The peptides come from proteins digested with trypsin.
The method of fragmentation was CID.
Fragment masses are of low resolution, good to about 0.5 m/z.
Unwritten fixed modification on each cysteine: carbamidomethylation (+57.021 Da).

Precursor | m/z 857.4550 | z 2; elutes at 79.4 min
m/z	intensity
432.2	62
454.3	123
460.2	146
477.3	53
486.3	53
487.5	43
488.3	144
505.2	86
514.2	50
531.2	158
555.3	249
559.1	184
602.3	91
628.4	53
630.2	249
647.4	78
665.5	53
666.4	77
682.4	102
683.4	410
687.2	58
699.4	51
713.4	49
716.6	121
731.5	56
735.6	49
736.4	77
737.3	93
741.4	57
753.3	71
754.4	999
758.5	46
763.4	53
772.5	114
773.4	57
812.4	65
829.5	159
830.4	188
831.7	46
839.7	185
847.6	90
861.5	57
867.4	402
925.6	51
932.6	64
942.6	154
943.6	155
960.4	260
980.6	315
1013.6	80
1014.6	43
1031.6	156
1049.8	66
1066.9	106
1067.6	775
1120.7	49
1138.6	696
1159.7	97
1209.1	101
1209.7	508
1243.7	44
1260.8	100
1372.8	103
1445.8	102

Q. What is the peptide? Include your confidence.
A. VAGNYAASLLAQTNANK(+8.01) - very high, 99%

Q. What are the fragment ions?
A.
  454.3 y4+
  477.3 a5+
  488.3 b5-NH3+
  505.2 b5+
  555.3 y5+
  559.1 b6-NH3+
  630.2 b7-NH3+
  647.4 b7+
  666.4 y6-NH3+
  683.4 y6+
  736.4 y7-H2O+
  737.3 y7-NH3+
  754.4 y7+
  772.5 y15++
  829.5 b9-H2O+
  830.4 b9-NH3+
  847.6 b9+
  867.4 y8+
  932.6 a10+
  942.6 b10-H2O+
  943.6 b10-NH3+
  960.4 b10+
  980.6 y9+
  1013.6 b11-H2O+
  1031.6 b11+
  1049.8 y10-H2O+
  1067.6 y10+
  1120.7 y11-H2O+
  1138.6 y11+
  1159.7 b12+
  1209.7 y12+
  1243.7 b13-NH3+
  1260.8 b13+
  1372.8 y13+
  1445.8 b15+

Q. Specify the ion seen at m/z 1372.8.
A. At m/z 1372.8: y13+, corresponding to the last 13 residues (YAASLLAQTNANK), charge 1+.

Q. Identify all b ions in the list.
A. b5, b7, b9, b10, b11, b12, b13 and b15.

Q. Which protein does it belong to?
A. Probable branched-chain-amino-acid aminotransferase (ilvE, P63512), residues 197 to 213.

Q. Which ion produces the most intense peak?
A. That's y7+ at m/z 754.4, in other words the last 7 residues (AQTNANK), charge 1+.